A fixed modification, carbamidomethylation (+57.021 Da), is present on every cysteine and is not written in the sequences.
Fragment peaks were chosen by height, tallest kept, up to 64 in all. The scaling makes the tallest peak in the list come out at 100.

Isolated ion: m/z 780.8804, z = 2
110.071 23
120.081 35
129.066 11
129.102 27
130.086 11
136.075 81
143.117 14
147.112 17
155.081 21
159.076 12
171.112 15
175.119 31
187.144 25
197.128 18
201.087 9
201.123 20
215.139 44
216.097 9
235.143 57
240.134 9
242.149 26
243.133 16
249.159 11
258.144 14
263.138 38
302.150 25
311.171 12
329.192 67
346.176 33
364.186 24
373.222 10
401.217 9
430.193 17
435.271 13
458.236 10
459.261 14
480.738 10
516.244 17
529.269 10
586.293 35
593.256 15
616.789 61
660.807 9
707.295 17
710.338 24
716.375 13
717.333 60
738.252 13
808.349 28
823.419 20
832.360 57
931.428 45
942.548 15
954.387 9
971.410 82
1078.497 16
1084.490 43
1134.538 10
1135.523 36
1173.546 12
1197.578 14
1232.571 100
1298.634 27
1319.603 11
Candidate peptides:
#1 AGLSPGFVDMGAEPGR, probability 0.99
Modified residues: none
Formula: C67H105N19O22S
Calculated mass: 1559.7402 Da
Precursor mass error: +3.9 ppm
Explained intensity: 36%
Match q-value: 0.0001
Protein: Lysophospholipid acyltransferase LPCAT4 (Lpcat4, Q6NVG1)
Annotated peaks:
175.119 → y1
329.192 → y3
458.236 → y4
529.269 → y5
586.293 → y6
717.333 → y7
832.360 → y8
931.428 → y9
1078.497 → y10
1135.523 → y11
616.789 → y12^2
1319.603 → y13
129.066 → b2
242.149 → b3
311.171 → b4-H2O
240.134 → GLS-H2O internal
258.144 → GLS internal
302.150 → PGF internal
401.217 → PGFV internal
516.244 → PGFVD internal
120.081 → immonium F

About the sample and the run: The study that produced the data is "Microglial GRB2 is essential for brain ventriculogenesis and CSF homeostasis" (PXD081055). The sample derives from Mus musculus. The proteins had been digested by trypsin. Note that the data were acquired on Q Exactive Plus with HCD fragmentation.